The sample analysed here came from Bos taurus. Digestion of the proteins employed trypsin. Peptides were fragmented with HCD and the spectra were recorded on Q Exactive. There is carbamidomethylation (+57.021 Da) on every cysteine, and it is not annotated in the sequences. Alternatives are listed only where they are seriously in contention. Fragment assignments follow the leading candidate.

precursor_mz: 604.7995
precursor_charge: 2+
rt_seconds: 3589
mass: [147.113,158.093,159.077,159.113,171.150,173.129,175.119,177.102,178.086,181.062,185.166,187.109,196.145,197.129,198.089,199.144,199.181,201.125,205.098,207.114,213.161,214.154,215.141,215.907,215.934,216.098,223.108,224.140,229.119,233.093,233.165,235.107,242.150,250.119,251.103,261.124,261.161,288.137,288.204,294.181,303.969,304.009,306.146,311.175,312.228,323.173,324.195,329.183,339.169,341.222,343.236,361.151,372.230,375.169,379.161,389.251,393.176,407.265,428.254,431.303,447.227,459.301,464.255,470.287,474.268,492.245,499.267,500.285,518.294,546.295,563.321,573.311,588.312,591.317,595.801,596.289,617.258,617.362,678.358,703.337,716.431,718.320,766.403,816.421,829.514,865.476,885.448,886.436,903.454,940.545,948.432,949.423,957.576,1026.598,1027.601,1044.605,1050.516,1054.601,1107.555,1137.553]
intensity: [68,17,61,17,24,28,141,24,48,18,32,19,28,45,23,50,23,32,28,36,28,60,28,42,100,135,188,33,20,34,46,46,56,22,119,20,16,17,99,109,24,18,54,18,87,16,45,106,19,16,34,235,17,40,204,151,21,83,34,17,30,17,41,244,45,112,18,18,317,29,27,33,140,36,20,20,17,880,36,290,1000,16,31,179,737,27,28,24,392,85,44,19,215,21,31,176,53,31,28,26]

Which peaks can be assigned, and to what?
158.093: y1-NH3 | 159.077: b2 | 175.119: y1 | 288.137: b3-H2O | 288.204: y2 | 306.146: b3 | 375.169: b4-H2O | 393.176: b4 | 474.268: y4 | 588.312: y5 | 595.801: precursor-H2O 2+ | 596.289: precursor-NH3 2+ | 703.337: y6 | 816.421: y7 | 885.448: y8-H2O | 886.436: y8-NH3 | 903.454: y8 | 1050.516: y9 | 1107.555: y10

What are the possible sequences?
TGFSLDNGELR
Probability correct: 0.99
Further peaks fit a co-eluting peptide: YSQLVVETIR, 2+, precursor 604.34. Ions: 251.103: b2 | 379.161: b3 | 389.251: y3 | 492.245: b4 | 518.294: y4 | 591.317: b5 | 617.362: y5 | 716.431: y6 | 829.514: y7 | 957.576: y8 | 1044.605: y9